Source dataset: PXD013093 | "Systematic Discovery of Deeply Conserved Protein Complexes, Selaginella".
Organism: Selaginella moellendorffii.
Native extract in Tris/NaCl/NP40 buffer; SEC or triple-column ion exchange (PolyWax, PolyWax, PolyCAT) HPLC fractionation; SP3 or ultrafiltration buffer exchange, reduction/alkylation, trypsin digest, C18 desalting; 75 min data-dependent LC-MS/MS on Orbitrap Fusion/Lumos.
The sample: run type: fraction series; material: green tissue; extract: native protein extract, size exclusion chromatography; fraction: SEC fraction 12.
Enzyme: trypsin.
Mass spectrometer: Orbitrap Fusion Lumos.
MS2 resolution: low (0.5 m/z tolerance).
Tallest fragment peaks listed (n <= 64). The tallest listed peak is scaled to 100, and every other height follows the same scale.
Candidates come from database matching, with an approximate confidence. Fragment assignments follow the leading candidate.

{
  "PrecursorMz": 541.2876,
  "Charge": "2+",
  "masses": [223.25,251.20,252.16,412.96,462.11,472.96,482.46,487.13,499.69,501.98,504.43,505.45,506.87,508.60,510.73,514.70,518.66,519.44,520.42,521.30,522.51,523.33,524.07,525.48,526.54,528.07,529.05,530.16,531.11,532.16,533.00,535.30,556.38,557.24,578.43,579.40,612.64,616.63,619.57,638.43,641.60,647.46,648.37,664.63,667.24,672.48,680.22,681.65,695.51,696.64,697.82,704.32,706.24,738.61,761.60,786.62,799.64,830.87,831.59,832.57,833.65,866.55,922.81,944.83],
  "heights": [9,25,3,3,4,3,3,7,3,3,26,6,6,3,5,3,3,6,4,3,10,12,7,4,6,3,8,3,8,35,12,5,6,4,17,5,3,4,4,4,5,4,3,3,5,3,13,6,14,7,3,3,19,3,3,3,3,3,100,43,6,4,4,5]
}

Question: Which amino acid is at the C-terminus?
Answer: Lysine, symbol K.

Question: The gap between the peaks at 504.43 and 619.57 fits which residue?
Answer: Gap: 115.14 | Match: aspartate (D) | Residue mass: 115.03

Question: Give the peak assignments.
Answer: {"504.43": "y4", "619.57": "y5 +D", "831.59": "y7 +PD", "251.20": "b2 +HL", "578.43": "b5 +PDD", "223.25": "a2", "532.16": "precursor-H2O++", "505.45": "y4 iso1", "579.40": "b5 iso1", "832.57": "y7 iso1"}

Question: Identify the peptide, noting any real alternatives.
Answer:
* HLPDDPIFK	85%

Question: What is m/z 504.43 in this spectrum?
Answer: m/z 504.43: y4, the last 4 residues (PIFK), charge 1+.

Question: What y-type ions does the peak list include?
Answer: y4, y5 and y7.

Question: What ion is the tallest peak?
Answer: m/z 831.59, ion y7, the last 7 residues (PDDPIFK), charge 1+.